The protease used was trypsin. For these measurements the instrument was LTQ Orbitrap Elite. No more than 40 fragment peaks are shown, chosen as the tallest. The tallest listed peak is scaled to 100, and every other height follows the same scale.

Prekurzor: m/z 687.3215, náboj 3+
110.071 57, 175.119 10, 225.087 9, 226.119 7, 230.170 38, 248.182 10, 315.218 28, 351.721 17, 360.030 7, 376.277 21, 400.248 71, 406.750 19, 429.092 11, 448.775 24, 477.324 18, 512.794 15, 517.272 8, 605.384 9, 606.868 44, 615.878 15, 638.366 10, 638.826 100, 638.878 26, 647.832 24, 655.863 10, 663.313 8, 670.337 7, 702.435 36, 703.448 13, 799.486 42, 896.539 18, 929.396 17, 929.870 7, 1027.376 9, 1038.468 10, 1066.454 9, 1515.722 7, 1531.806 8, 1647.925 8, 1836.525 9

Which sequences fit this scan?
(tmt)-NGS(ph)DDDNHPPPQTK(tmt) (0.99)

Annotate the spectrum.
y5^2 (400.248); immonium H (110.071); y5 (799.486); tag ion (230.170); y4 (702.435); y6^2 (448.775); y1 (376.277); y2 (477.324); y6 (896.539); y4^2 (351.721); y3 (605.384); internal PQ (226.119)

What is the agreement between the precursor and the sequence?
Theory gives m/z 687.3211; the error is then +0.6 ppm.

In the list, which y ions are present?
y1, y2, y3, y4, y5 and y6.